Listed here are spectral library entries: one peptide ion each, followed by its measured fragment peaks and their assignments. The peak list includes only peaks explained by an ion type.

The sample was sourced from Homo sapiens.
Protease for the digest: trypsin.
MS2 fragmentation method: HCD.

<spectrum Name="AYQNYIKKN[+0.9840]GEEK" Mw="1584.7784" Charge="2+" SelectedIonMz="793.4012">
<mz>101.071 129.102 136.076 147.113 207.113 235.108 258.145 276.155 363.166 462.219 577.246 640.274 667.836 676.347 705.339 720.348 748.871 753.355 757.879 784.393 784.888 833.433 946.521 1009.549 1109.588 1124.568 1223.634</mz>
<intensity>34 47 44 30 43 20 21 35 25 71 100 37 50 44 47 23 34 20 24 78 90 45 40 41 22 36 40</intensity>
<ion>"Q immonium" "y1-H2O" "Y immonium" "y1" "a2" "b2" "y2-H2O" "y2" "b3" "y4" "y5" "b5" "y11-NH3++" "y11++" "y6" "b12++" "y12-H2O++" "b6" "y12++" "prec-H2O++" "prec-NH3++" "y7" "y8" "b8" "y9" "b9" "y10"</ion>
</spectrum>
How sure: 0.99

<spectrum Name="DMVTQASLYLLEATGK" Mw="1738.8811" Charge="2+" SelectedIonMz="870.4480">
<mz>101.071 129.102 130.086 147.112 201.123 204.133 219.079 230.113 247.074 301.150 305.182 346.142 376.219 429.178 447.191 505.262 618.349 629.261 646.286 731.420 894.495 1007.576 1094.607 1165.641 1276.670 1394.753</mz>
<intensity>5 5 4 10 17 15 58 23 100 6 20 30 22 14 17 29 21 4 13 20 42 18 48 52 5 22</intensity>
<ion>"Q immonium" "y1-H2O" "y1-NH3" "y1" "int VT" "y2" "a2" "int TQ" "b2" "int TQA" "y3" "b3" "y4" "b4-H2O" "b4" "y5" "y6" "b6-NH3" "b6" "y7" "y8" "y9" "y10" "y11" "y12-NH3" "y13"</ion>
</spectrum>
How sure: 0.99

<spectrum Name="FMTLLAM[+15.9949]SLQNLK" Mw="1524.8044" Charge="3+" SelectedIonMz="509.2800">
<mz>120.081 129.102 130.086 147.113 251.122 260.197 279.117 362.155 374.241 380.165 485.273 502.299 702.415 856.485</mz>
<intensity>100 26 13 21 25 10 9 12 13 8 18 11 26 9</intensity>
<ion>"F immonium" "y1-H2O" "y1-NH3" "y1" "a2" "y2" "b2" "b3-H2O" "y3" "b3" "y4-NH3" "y4" "y6" "y8-CH4SO"</ion>
</spectrum>
How sure: 0.90